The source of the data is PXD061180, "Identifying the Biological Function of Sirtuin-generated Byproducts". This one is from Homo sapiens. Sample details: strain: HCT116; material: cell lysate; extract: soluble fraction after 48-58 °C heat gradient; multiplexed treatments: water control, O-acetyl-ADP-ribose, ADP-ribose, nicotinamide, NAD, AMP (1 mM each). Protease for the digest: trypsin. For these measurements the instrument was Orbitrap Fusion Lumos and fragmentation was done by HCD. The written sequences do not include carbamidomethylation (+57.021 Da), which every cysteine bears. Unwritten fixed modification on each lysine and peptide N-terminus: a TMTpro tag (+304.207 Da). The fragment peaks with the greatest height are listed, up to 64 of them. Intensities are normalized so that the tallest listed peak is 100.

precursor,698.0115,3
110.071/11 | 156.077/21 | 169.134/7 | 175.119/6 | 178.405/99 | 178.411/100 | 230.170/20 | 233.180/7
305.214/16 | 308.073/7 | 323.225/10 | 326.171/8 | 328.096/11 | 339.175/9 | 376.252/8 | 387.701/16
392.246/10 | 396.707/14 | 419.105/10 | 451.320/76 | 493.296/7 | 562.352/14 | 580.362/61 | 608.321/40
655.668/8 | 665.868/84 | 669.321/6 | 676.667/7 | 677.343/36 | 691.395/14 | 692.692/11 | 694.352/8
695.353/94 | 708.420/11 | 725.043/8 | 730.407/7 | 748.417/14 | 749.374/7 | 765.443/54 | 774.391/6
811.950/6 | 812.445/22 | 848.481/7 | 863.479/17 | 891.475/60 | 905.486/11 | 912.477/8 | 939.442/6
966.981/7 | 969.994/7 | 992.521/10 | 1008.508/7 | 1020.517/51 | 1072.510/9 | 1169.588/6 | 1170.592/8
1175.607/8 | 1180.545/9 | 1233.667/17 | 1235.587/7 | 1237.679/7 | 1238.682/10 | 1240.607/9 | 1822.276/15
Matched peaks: 451.32 [y1], 580.36 [y2], 708.42 [y3], 765.44 [y4], 912.48 [y5], 1072.51 [y6], 392.25 [b1], 493.30 [b2], 608.32 [b3], 695.35 [b4], 891.48 [b6], 1020.52 [b7], 1180.55 [b8], 562.35 [y2-H2O], 691.40 [y3-NH3], 748.42 [y4-NH3], 848.48 [y5-CH4SO], 1008.51 [y6-CH4SO], 677.34 [b4-H2O], 774.39 [b5-H2O], 863.48 [a6], 992.52 [a7], 308.07 [int. CM[+15.9949]], 326.17 [int. PVE], 305.21 [intact tag]
Putative peptide: STDSPVECM[+15.9949]GQEK
Estimated confidence: 99%
Also possible: nothing close
Formula: C73[13C]14H144N18[15N]4O32S2
Theoretical neutral mass: 2091.0110 Da
Cleavages seen: 11 of 12
Protein: Tissue factor (F3, P13726)
Protein positions: 234-246
Organism: Homo sapiens
Order not fixed by the main ion series: P5-V6